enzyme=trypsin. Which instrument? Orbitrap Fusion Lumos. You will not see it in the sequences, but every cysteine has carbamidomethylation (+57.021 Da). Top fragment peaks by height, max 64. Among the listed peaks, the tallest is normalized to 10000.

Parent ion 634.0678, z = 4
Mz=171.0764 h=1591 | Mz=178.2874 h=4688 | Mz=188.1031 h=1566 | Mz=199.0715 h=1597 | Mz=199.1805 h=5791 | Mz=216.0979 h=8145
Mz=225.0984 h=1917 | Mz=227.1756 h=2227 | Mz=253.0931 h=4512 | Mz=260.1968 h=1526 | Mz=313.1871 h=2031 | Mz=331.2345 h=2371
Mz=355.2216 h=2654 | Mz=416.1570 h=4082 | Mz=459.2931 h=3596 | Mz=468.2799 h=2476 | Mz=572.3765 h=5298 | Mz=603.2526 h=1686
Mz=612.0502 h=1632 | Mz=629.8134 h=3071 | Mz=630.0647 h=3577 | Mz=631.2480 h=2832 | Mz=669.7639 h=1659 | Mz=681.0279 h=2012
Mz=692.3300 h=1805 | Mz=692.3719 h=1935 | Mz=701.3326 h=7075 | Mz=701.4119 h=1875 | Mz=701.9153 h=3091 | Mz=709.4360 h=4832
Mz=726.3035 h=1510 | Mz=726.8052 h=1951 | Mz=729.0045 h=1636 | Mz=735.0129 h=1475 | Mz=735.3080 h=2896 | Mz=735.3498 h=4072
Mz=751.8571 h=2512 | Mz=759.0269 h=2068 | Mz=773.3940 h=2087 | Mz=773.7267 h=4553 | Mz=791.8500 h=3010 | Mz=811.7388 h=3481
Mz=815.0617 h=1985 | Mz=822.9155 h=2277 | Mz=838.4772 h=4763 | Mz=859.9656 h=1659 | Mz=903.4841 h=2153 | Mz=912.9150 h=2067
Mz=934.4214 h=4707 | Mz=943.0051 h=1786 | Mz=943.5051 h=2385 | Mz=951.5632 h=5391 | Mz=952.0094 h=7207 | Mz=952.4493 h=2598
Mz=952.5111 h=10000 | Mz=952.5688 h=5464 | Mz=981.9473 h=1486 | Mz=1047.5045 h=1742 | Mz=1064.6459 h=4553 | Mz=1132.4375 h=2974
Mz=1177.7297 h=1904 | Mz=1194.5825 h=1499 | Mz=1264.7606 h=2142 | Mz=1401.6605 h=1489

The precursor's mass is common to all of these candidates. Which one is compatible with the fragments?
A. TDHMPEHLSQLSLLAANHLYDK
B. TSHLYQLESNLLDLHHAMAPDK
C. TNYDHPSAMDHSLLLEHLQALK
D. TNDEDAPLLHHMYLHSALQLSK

Candidate C: TNYDHPSAMDHSLLLEHLQALK. Matched b and y ions per candidate: 0 for A, 0 for B, 24 for C and 2 for D.

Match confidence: 0.99
Marked peaks: a2 at 188.1031; b2-NH3 at 199.0715; internal-LL-CO at 199.1805; b2 at 216.0979; internal-HS at 225.0984; internal-LL at 227.1756; internal-DH at 253.0931; y2 at 260.1968; internal-LQA at 313.1871; y3 at 331.2345; y6++ at 355.2216; internal-YDH at 416.1570; y4 at 459.2931; y5 at 572.3765; a5 at 603.2526; precursor-NH3++++ at 629.8134; precursor-NH3++++ M+1 at 630.0647; b5 at 631.2480; b12-H2O++ at 669.7639; b18+++ at 692.3300; y12++ at 701.4119; y12++ M+1 at 701.9153; y6 at 709.4360; b13-H2O++ at 726.3035; b13-H2O++ M+1 at 726.8052; b19+++ at 735.0129; b13++ at 735.3080; y20+++ at 773.3940; y20+++ M+1 at 773.7267; b14++ at 791.8500; y7 at 838.4772; y15++ at 859.9656; y16++ at 903.4841; b16++ at 912.9150; y17-H2O++ at 943.0051; y17-H2O++ M+1 at 943.5051; y8 at 951.5632; y17++ at 952.0094; y17++ M+1 at 952.5111; y9 at 1064.6459; b10 at 1132.4375; y10 at 1177.7297; y11 at 1264.7606